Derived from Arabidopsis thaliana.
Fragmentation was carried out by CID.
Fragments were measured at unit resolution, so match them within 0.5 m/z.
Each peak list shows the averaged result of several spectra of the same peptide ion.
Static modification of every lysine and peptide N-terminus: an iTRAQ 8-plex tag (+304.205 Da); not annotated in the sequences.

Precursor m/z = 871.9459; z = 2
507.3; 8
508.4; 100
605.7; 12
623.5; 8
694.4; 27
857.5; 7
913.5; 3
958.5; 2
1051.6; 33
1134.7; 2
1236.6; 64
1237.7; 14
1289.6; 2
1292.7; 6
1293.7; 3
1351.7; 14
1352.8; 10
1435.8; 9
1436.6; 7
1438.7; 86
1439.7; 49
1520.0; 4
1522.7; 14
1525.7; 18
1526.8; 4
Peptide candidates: {"SWDYTYDGK": "98%"}
Modifications: only the fixed ones; Elemental formula: C66[13C]14H115N17[15N]2O24; Monoisotopic mass: 1741.8773 Da; Backbone bonds with an ion: 4 of 8; Residues whose order the peaks leave open: W2-Y6
Matched peaks: [(508.4, "y2"), (623.5, "y3"), (1292.7, "b8"), (1293.7, "b8 M+1"), (1351.7, "y8"), (1352.8, "y8 M+1")]